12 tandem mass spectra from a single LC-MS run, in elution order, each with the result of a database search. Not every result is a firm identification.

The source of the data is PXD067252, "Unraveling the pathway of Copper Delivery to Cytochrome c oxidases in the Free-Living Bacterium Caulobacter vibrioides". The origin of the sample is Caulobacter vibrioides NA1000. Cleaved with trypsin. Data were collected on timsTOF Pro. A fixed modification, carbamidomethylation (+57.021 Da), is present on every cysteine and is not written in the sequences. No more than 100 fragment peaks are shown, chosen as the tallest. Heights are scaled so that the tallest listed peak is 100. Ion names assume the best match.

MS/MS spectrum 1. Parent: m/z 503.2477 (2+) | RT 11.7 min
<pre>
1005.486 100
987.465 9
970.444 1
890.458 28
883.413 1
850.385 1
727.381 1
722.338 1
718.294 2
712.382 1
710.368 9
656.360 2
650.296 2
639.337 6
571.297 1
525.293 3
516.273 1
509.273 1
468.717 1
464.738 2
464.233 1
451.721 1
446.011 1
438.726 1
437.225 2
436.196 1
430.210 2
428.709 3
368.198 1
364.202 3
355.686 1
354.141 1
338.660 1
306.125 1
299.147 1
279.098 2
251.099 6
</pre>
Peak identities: [(1005.486, "precursor"), (890.458, "y7"), (710.368, "y6-NH3"), (251.099, "a2"), (639.337, "y5-NH3"), (364.202, "y6++"), (525.293, "y4-NH3"), (656.360, "y5"), (437.225, "y7-NH3++"), (279.098, "b2"), (355.686, "y6-NH3++")]
Ranking:
1. DYANNRPR - 90%
PTMs: none
Protein's organism: Caulobacter vibrioides

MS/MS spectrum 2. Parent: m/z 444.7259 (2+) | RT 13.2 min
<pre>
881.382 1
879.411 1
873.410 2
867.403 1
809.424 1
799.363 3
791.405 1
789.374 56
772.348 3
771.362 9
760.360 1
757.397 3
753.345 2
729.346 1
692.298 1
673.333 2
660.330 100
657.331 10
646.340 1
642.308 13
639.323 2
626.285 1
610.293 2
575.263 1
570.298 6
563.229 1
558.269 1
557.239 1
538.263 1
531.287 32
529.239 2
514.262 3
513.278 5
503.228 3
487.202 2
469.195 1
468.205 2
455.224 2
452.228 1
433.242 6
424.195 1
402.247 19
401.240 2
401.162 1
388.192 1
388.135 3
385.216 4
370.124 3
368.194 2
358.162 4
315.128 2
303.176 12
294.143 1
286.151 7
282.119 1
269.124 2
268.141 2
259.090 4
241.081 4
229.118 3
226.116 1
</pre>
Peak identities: [(660.330, "y5"), (789.374, "y6"), (531.287, "y4"), (402.247, "y3"), (303.176, "y2"), (771.362, "y6-H2O"), (286.151, "y2-NH3"), (513.278, "y4-H2O"), (259.090, "internal EE"), (358.162, "b3"), (241.081, "internal EE-H2O"), (385.216, "y3-NH3"), (229.118, "b2"), (514.262, "y4-NH3"), (388.135, "internal EEE"), (772.348, "y6-NH3"), (370.124, "internal EEE-H2O"), (487.202, "b4"), (469.195, "b4-H2O")]
Ranking:
1. VEEEVQR - 99%
PTMs: none
Protein's organism: Caulobacter vibrioides
Probably mixed in: KMGADAVSHGATGK (3+), giving y5 433.242, b5 503.228, y6 570.298, y7 657.331, b7 673.333, b8 760.360

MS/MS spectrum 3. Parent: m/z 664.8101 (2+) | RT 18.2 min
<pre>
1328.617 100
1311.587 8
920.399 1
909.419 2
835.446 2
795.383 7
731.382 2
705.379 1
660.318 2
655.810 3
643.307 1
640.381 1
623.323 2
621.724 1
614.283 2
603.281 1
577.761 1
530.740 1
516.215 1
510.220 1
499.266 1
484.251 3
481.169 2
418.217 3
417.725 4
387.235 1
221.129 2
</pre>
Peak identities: [(1328.617, "precursor"), (417.725, "y7++"), (655.810, "precursor-H2O++"), (484.251, "y4"), (623.323, "y5-NH3"), (221.129, "a2"), (614.283, "y10++"), (577.761, "b10++")]
Ranking:
1. TFMDGHRPPDR - 90%
PTMs: none
Protein's organism: Caulobacter vibrioides

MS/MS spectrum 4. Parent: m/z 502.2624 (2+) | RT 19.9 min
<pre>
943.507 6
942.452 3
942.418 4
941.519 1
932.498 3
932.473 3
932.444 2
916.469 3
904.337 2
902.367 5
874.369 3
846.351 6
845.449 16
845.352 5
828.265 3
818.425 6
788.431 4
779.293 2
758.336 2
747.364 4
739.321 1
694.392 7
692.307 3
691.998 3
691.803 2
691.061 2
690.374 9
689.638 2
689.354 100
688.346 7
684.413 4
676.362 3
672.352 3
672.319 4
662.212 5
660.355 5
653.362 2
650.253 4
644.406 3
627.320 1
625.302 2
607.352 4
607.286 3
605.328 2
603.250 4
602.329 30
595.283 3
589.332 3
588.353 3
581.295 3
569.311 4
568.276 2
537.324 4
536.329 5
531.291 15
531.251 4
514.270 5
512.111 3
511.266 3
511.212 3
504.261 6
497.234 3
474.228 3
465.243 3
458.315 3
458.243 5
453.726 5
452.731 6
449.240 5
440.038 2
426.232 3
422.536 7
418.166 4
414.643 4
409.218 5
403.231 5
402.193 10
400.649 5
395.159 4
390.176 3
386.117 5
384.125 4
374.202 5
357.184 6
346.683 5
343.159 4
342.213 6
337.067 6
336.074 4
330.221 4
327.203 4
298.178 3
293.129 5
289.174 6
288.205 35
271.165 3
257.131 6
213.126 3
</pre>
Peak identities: [(689.354, "y6"), (288.205, "y2"), (602.329, "y5"), (845.449, "y8"), (531.291, "y4"), (402.193, "b5"), (374.202, "a5"), (514.270, "y4-NH3"), (403.231, "y3"), (672.319, "y6-NH3"), (788.431, "y7"), (932.473, "y9")]
Ranking:
1. ASGVSAQDLR - 99%
PTMs: none
Protein's organism: Caulobacter vibrioides

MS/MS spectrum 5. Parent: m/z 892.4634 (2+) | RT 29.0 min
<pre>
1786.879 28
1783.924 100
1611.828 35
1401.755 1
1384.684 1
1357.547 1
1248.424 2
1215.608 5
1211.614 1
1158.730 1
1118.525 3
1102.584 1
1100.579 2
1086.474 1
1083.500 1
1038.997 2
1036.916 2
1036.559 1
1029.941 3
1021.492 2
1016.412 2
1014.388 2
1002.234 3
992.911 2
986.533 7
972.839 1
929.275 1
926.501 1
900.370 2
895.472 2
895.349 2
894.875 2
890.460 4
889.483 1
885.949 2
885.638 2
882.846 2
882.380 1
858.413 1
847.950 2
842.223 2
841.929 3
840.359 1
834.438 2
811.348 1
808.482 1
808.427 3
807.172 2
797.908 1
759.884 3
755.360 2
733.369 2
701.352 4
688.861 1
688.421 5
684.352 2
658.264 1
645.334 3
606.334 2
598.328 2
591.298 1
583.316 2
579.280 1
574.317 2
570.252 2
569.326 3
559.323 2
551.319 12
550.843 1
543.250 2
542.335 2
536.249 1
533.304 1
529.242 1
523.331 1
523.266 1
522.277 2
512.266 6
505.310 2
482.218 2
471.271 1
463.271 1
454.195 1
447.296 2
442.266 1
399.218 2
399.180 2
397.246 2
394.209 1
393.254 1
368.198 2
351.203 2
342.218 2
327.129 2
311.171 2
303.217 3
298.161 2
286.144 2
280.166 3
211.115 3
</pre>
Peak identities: [(1783.924, "precursor"), (1611.828, "y15"), (551.319, "b6-H2O"), (986.533, "y9"), (1215.608, "y11"), (701.352, "y13++"), (303.217, "y2"), (569.326, "b6"), (841.929, "y16++"), (397.246, "internal PISV"), (684.352, "b7"), (1100.579, "y10"), (327.129, "internal DNP"), (797.908, "y15-NH3++"), (889.483, "y8"), (1384.684, "y13-NH3")]
Ranking:
1. TAPISVDNPSDLEAARK - 99%
PTMs: none
Protein's organism: Caulobacter vibrioides

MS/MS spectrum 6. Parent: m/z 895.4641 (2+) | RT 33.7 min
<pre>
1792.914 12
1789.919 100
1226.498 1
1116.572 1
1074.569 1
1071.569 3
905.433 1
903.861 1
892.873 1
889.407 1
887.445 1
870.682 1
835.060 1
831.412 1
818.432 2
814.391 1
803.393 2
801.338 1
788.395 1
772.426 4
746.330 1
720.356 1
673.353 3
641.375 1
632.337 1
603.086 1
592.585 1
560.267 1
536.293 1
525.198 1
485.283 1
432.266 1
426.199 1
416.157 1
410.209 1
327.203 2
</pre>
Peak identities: [(1789.919, "precursor"), (772.426, "b7"), (673.353, "b6"), (1071.569, "b10"), (818.432, "y8"), (632.337, "y6"), (536.293, "b10++"), (831.412, "y16++"), (560.267, "b5")]
Ranking:
1. KNETSIVEAVSAEDIGK - 90%
PTMs: none
Protein's organism: Caulobacter vibrioides

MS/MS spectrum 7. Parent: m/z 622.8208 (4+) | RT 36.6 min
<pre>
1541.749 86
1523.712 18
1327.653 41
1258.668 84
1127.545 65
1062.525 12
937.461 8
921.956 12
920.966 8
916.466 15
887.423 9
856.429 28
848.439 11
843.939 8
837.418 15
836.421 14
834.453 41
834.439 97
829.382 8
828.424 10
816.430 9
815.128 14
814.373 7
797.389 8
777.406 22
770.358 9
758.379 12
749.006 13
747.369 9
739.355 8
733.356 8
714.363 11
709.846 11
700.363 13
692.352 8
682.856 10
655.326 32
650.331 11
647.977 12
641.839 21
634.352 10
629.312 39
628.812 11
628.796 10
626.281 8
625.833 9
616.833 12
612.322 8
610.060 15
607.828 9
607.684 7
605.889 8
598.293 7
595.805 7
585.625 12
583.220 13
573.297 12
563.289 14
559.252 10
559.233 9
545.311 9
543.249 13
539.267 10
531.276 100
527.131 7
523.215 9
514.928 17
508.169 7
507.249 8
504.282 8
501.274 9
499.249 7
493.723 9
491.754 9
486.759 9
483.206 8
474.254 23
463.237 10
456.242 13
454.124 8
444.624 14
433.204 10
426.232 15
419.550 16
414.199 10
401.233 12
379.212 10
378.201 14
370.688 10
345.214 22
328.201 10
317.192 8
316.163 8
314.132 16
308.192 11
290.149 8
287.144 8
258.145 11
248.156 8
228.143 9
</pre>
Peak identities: [(531.276, "y5"), (834.439, "y8"), (1541.749, "b14"), (1327.653, "b12"), (655.326, "b12-H2O++"), (856.429, "b16++"), (474.254, "y4"), (345.214, "y3"), (777.406, "y7"), (419.550, "b11+++"), (456.242, "b4-NH3"), (616.833, "y12++"), (628.812, "b11++"), (414.199, "internal QAVD"), (491.754, "b9-NH3++"), (607.828, "y12-H2O++"), (816.430, "y8-H2O"), (920.966, "b17-H2O++")]
Ranking:
1. TKKDPDSNIEQAVDLGFVGEPTK - 90%
PTMs: none
Protein's organism: Caulobacter vibrioides

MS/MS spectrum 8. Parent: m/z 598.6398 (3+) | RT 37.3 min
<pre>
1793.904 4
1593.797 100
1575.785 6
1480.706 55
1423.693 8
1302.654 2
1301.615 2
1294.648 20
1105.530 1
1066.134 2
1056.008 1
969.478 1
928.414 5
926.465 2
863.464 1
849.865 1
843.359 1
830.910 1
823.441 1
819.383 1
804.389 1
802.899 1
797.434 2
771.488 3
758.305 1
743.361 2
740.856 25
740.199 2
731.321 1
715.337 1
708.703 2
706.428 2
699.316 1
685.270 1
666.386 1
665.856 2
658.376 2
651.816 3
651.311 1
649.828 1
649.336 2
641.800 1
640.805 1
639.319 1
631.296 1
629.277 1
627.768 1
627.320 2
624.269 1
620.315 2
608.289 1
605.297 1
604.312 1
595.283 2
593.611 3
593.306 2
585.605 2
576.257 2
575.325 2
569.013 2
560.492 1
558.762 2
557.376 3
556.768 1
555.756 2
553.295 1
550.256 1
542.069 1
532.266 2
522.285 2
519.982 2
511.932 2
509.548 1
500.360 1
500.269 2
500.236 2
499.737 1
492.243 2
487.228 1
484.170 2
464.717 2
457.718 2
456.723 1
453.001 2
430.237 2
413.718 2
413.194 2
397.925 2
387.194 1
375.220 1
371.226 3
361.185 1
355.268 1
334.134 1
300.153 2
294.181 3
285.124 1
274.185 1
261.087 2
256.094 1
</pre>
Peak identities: [(1593.797, "y14"), (1480.706, "y13"), (740.856, "y13++"), (1294.648, "y11"), (1423.693, "y12"), (1575.785, "y14-H2O"), (1793.904, "precursor"), (294.181, "y2"), (371.226, "b4"), (500.269, "b5"), (797.434, "y7"), (555.756, "b10-H2O++"), (300.153, "internal IGE"), (926.465, "y8"), (666.386, "y6"), (639.319, "y11-NH3++"), (553.295, "y5")]
Ranking:
1. SIIGEPDREMLSTAFK - 99%
PTMs: none
Protein's organism: Caulobacter vibrioides

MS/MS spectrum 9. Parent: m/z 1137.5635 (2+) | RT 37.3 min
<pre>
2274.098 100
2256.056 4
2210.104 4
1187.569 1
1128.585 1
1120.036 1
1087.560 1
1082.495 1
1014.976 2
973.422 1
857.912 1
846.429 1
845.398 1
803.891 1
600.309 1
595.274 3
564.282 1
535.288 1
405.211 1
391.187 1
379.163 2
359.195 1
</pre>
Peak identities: [(2274.098, "precursor"), (595.274, "y5"), (1014.976, "b18++"), (1187.569, "b11"), (803.891, "y14-H2O++"), (1087.560, "y9")]
Ranking:
1. LYNTASSSYVTLEHLSDM(ox)VK - 60%
2. anything else - 40%

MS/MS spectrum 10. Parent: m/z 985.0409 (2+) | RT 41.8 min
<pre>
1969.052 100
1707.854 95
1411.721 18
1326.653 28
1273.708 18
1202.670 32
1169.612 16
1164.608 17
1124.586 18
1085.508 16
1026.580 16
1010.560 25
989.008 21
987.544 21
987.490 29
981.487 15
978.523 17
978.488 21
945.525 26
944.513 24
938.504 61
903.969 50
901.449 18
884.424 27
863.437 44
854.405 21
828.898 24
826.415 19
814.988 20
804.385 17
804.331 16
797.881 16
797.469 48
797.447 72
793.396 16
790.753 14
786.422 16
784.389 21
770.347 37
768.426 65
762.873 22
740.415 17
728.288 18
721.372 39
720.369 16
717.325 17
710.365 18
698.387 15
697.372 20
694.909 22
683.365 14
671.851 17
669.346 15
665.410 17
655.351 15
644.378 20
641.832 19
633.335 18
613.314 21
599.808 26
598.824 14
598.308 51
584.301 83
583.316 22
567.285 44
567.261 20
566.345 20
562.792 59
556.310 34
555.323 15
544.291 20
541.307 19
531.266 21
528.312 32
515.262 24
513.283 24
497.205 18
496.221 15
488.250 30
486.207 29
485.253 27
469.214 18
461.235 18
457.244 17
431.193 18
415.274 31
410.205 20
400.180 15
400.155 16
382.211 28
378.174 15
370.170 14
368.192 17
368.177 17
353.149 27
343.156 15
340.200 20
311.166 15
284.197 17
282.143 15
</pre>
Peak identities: [(1969.052, "precursor"), (584.301, "b6"), (797.447, "y8"), (768.426, "b8"), (556.310, "a6"), (528.312, "y5"), (944.513, "y9"), (400.180, "b4"), (343.156, "b3"), (683.365, "y7-NH3")]
Ranking:
1. VENGAIIASGLFPATNPVAK - 90%
PTMs: none
Protein's organism: Caulobacter vibrioides

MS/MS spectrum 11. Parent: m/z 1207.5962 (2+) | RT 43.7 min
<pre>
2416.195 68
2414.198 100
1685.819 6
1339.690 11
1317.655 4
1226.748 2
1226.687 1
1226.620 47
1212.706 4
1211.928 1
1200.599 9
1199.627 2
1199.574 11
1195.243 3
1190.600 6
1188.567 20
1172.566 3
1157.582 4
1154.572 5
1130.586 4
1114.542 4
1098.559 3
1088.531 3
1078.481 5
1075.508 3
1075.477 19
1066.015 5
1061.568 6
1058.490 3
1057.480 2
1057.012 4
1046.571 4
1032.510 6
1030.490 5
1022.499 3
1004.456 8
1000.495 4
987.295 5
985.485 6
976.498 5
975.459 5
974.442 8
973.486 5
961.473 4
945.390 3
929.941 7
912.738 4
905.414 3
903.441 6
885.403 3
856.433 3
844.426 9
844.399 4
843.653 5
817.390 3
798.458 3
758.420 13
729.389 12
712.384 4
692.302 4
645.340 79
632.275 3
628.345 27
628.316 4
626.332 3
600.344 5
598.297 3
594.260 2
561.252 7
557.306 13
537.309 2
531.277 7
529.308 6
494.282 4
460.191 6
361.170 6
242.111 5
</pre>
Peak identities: [(645.340, "y5"), (1226.620, "y10"), (628.345, "b6"), (1188.567, "b11"), (1075.477, "b10"), (557.306, "b5"), (758.420, "y6"), (729.389, "b7"), (1339.690, "y11"), (844.426, "b8"), (1004.456, "b9"), (1685.819, "y14"), (529.308, "a5"), (628.316, "y5-NH3"), (885.403, "y15-NH3++"), (1057.480, "b10-H2O")]
Ranking:
1. VWSALATDCALPENQLPMELR - 90%
PTMs: only the fixed ones
Protein's organism: Caulobacter vibrioides

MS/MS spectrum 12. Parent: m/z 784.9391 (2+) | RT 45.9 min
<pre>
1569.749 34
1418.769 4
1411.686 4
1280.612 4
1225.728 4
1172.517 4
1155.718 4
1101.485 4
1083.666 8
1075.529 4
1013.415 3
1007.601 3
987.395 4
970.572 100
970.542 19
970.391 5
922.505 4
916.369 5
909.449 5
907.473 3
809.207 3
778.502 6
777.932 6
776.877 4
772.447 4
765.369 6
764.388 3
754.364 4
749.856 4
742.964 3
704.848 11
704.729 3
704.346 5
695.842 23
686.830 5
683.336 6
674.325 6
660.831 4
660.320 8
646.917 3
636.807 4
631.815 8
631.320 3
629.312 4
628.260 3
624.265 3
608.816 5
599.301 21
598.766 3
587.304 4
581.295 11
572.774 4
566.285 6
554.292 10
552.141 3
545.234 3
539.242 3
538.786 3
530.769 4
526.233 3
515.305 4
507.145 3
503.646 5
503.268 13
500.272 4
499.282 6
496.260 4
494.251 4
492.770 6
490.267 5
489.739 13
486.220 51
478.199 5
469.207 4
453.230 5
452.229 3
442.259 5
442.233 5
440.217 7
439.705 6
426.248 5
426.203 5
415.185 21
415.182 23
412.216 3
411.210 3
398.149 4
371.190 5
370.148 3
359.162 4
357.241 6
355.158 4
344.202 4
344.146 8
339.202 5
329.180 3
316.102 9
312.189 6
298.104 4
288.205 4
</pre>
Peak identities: [(970.572, "y8"), (486.220, "b5"), (415.182, "b4"), (599.301, "b6"), (581.295, "b6-H2O"), (1083.666, "y9"), (344.146, "b3"), (499.282, "y4-NH3"), (288.205, "y2"), (1225.728, "y11")]
Ranking:
1. DEVAALPPLFDLLR - 90%
PTMs: none
Protein's organism: Caulobacter vibrioides